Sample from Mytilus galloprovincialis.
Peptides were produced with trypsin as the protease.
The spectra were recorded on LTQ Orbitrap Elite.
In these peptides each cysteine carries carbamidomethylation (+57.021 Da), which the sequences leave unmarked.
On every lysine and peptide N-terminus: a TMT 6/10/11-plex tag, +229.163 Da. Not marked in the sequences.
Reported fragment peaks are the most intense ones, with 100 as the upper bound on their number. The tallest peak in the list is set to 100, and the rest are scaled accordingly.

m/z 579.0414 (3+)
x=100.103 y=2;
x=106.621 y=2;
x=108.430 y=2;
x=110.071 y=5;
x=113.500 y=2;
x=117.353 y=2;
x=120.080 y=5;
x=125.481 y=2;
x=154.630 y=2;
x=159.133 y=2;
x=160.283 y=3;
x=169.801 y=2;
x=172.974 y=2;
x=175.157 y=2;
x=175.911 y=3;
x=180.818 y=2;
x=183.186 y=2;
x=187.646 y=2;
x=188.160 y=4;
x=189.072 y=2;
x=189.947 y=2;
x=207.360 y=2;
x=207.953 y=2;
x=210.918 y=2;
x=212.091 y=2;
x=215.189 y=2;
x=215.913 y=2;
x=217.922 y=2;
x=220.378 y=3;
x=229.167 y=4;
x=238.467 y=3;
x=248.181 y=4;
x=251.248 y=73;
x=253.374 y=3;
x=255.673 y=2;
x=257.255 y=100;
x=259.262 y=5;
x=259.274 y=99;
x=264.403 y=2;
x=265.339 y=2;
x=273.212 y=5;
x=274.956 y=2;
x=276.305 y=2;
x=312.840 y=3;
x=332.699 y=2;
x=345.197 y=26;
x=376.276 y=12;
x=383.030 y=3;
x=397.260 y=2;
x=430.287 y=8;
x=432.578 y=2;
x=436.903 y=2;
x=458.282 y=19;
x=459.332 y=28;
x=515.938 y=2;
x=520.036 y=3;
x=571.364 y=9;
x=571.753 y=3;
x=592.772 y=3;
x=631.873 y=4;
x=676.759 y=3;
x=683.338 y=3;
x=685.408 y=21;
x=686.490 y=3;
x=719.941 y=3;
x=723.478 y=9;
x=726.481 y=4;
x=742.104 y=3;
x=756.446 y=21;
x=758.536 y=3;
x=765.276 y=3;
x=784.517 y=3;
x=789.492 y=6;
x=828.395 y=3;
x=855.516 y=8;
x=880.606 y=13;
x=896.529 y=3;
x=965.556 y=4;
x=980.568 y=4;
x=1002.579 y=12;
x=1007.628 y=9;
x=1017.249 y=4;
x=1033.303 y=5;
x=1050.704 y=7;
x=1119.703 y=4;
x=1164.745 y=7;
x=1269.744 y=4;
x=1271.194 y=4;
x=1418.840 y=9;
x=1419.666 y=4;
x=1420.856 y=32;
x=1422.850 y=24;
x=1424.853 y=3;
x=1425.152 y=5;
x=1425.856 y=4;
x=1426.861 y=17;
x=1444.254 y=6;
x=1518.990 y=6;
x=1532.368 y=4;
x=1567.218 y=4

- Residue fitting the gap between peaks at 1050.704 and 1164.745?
  The gap amounts to 114.041; the matching residue is asparagine (N) at residue mass 114.043.

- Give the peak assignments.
  y1 +K: 376.276
y3 +FK: 880.606
y5 +AV: 1050.704
y6 +N: 1164.745
b1 +D: 345.197
b2 +I: 458.282
b3 +L: 571.364
b4 +N: 685.408
b5 +A: 756.446
b6 +V: 855.516
b7 +F: 1002.579
a2: 430.287
imm. F: 120.080

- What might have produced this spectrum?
  1. DILNAVFKK, probability 99%

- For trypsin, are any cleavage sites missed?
  It contains 1, located after K8.